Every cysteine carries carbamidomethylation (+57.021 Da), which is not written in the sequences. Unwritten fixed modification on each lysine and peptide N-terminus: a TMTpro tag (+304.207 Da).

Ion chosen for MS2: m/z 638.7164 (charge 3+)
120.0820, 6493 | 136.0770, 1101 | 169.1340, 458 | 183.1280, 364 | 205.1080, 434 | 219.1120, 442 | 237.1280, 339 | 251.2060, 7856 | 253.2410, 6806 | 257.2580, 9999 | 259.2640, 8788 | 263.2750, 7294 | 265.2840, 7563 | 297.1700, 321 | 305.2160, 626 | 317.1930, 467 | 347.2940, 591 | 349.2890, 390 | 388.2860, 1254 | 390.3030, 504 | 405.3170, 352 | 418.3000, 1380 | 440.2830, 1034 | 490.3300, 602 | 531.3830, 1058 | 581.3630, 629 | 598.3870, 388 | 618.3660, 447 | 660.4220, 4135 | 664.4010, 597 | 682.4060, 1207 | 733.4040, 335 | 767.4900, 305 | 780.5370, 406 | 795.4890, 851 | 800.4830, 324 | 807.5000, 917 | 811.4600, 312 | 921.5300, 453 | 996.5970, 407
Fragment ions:
120.0820  immonium F
305.2160  intact tag
390.3030  a1
418.3000  b1
531.3830  b2
660.4220  b3
807.5000  b4
921.5300  b5
Leading candidate: LLEFNQGKLPF, possible, 45%
Precursor neutral mass: 1913.127 Da

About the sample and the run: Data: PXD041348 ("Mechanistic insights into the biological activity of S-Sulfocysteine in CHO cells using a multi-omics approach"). Sample species: Cricetulus griseus. Digestion enzyme: trypsin. Mass spectrometer used: timsTOF Pro.